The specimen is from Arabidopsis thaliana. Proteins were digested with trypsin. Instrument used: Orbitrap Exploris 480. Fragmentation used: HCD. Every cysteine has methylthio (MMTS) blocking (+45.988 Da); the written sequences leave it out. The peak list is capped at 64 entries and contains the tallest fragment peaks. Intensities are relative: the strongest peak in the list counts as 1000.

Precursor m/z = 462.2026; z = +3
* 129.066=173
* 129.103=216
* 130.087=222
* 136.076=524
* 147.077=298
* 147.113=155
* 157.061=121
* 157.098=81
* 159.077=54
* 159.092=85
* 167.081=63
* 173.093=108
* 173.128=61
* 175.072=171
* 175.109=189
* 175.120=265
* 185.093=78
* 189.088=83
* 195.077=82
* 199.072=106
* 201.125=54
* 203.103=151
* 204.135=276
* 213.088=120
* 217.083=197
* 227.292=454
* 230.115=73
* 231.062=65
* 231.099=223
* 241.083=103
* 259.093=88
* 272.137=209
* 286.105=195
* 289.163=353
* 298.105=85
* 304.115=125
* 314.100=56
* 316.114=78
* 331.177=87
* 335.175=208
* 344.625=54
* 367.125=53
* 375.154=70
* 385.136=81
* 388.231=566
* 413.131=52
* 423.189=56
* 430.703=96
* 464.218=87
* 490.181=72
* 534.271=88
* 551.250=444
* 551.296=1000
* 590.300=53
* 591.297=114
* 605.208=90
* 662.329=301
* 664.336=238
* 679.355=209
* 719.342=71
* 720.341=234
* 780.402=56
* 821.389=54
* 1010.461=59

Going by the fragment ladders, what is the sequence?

The precursor has m/z 462.2026 and charge 3+, which gives a neutral mass of 1383.586 Da.

In the y series, reading runs from the C-terminus and begins at water plus a proton (19.018):
y1 175.120: +156.102 = R
y2 289.163: +114.043 = N
y3 388.231: +99.068 = V
y4 551.296: +163.065 = Y
y5 679.355: +128.059 = Q
y6 780.402: +101.047 = T
y8 1010.461: +230.059 = a mass that would fit D + D
From the last y ion up to MH+: 374.13 = a gap (residues unknown)

We read the b series from the N-terminus, starting from a proton (1.007):
b2 175.072: +174.065 = a mass that would fit S + S
b3 304.115: +129.043 = E
b4 375.154: +71.039 = A
b5 490.181: +115.027 = D
b6 605.208: +115.027 = D

What the steps support is <174.065>EADDTQYVNR; they leave the rest open.

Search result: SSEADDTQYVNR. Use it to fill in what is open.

174.065 Da is SS, whose residues add up to 174.064.
Peptide mass: 1383.590 Da (calculated).

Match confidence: 99%
Assignments: [(136.08, "imm Y"), (147.08, "a2"), (157.06, "b2-H2O"), (175.07, "b2"), (175.12, "y1"), (189.09, "internal SE-CO"), (199.07, "internal SE-H2O"), (217.08, "internal SE"), (230.12, "internal TQ"), (231.06, "internal DD"), (272.14, "y2-NH3"), (286.11, "b3-H2O"), (289.16, "y2"), (298.11, "internal EAD-H2O"), (304.12, "b3"), (316.11, "internal EAD"), (375.15, "b4"), (388.23, "y3"), (490.18, "b5"), (534.27, "y4-NH3"), (551.30, "y4"), (605.21, "b6"), (662.33, "y5-NH3"), (679.36, "y5"), (780.40, "y6"), (1010.46, "y8")]